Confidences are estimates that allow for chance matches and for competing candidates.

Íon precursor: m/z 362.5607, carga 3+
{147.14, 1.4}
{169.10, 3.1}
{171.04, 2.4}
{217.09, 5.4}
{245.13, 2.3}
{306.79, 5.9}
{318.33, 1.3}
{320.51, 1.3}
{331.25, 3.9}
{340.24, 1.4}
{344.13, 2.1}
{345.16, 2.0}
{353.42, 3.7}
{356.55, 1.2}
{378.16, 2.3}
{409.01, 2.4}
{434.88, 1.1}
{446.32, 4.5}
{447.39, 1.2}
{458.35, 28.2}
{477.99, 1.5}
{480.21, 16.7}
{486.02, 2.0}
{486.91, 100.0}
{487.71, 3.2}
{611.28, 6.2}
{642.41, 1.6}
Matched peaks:
* 331.25 = y3
* 446.32 = y4
* 409.01 = y7++
* 458.35 = y8++
* 486.91 = y9++
* 171.04 = b2
* 378.16 = b7++
* 447.39 = y4 iso1
Peptide call: LGVRTLDIAK
Reliability: 0.99
Modified residues: none | Formula: C48H88N14O14 | Calculated monoisotopic mass: 1084.6604 Da | Matched intensity: 70% | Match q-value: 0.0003 | Protein: Probable glycine dehydrogenase (decarboxylating) subunit 2 (gcvPB, P54377) | Position in protein: 393-402 | Organism: Bacillus subtilis | Precursor neutral mass: 1084.660 Da

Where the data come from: The sample material stems from Bacillus subtilis subsp. subtilis str. 168. Conditions of this sample: strain: 168 trp+; material: cells; extract: Lys-C digest; method: LTQ Orbitrap Elite, CID. The experiment used CID for fragmentation. Fragment tolerance: 0.5 m/z.